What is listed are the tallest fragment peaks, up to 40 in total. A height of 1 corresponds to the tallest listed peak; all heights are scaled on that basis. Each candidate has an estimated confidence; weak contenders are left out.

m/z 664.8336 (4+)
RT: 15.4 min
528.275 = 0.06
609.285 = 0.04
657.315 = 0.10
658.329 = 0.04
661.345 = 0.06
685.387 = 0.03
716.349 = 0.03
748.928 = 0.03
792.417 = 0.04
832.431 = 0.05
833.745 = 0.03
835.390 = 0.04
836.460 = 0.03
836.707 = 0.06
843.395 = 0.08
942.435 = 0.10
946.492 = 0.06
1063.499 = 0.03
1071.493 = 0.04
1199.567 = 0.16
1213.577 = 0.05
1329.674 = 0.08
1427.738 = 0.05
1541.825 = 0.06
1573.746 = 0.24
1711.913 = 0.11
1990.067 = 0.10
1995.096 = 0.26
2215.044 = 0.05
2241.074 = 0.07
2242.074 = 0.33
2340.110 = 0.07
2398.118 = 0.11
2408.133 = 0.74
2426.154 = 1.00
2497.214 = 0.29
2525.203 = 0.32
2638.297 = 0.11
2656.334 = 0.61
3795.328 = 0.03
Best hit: RIEEELGDEARFAGHNFRNPSVL
Conf.: strong, 90%
Chemical formula: C115H178N36O37
Error: -3.8 ppm
Backbone bonds with an ion: 10 of 22
Protein: Gamma-enolase (Eno2, P17183)
Position in protein: 412-434
Species: Mus musculus
Residues whose order the peaks leave open: R1-E4, L6-D8, A10-G14, N16-F17, R18-N19, P20-S21
Annotated peaks: 2426.15: b21, 2408.13: b21-H2O, 2242.07: b19, 2525.20: b22, 2497.21: a22, 1573.75: b14, 942.44: b8, 657.32: b5, 2241.07: y20-NH3, 946.49: y8, 528.28: b4, 1213.58: b21(2+), 1071.49: b9, 685.39: y6

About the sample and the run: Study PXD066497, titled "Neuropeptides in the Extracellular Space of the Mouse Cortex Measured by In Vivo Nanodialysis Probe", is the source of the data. The sample under study is from Mus musculus. Neuropeptides in the extracellular space of mouse primary somatosensory cortex were sampled in vivo with a membrane-free silicon nanodialysis probe and analysed by LC-MS (DDA-PASEF discovery, PRM-PASEF targeted). Somatosensory cortex tissue extracts were analysed by DDA to build a spectral library and to compare peptides with local mRNA expression. Prep note: protease digestion skipped. Instrument used: timsTOF Pro.